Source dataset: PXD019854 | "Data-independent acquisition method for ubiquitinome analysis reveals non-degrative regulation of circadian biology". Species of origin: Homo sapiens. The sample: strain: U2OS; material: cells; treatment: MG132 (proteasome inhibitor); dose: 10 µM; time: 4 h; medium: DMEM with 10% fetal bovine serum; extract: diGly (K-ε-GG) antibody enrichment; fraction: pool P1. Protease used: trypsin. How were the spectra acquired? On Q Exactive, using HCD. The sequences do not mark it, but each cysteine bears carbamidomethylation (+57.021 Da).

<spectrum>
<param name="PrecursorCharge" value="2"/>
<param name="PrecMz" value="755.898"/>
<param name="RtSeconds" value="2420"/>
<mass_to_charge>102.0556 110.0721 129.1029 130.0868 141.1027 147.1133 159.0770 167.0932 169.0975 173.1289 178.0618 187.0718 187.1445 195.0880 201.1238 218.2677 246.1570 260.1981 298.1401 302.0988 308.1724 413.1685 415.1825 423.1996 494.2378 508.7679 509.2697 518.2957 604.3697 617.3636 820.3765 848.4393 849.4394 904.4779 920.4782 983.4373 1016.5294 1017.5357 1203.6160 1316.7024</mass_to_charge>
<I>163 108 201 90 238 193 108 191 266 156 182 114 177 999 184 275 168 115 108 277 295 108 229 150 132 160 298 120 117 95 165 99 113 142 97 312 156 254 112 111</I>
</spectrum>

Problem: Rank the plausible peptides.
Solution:
* GHLDALTADVK[GG]EK - 99%

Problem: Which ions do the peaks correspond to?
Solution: 147.1133 [y1] | 518.2957 [y3] | 617.3636 [y4] | 904.4779 [y7] | 1203.6160 [y10] | 1316.7024 [y11] | 195.0880 [b2] | 308.1724 [b3] | 423.1996 [b4] | 494.2378 [b5] | 129.1029 [y1-H2O] | 130.0868 [y1-NH3] | 167.0932 [a2] | 102.0556 [Imm-E] | 110.0721 [Imm-H]